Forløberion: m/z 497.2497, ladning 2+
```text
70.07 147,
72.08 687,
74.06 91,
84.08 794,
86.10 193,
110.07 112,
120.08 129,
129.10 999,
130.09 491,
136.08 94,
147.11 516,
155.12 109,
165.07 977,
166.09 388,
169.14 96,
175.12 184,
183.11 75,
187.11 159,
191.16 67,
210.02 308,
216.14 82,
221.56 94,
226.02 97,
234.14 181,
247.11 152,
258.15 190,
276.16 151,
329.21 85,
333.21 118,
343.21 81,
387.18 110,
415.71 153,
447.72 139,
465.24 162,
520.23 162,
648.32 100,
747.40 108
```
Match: VM[Oxidation]VKDEEK [0.99]
Calculated monoisotopic mass: 992.4848 Da; Precursor error: -0.0 ppm; Share of listed intensity explained: 39%; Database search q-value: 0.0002; Protein: PTS system sucrose-specific EIIBCA component (SPD_1532, A0A0H2ZRJ4); Location: 32-39; Species: Streptococcus pneumoniae
Interpreted peaks: imm. V = 72.08 | y1-H2O = 129.10 | y1 = 147.11 | b2-CH4SO = 183.11 | b2 = 247.11 | y2-H2O = 258.15 | y2 = 276.16 | y3-H2O = 387.18 | y7++ = 447.72 | y4 = 520.23 | y5 = 648.32 | y6 = 747.40

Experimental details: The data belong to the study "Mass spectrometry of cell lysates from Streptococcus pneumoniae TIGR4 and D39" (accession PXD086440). Species listed for the study: Streptococcus pneumoniae TIGR4 and Streptococcus pneumoniae D39. Conditions of this sample: strain: TIGR4; genotype: wild type; material: cell lysate; extract: size-exclusion fractions 4-5, >10 kDa, SDS-PAGE band. Proteins were proteolysed with trypsin. Which instrument? Q Exactive HF.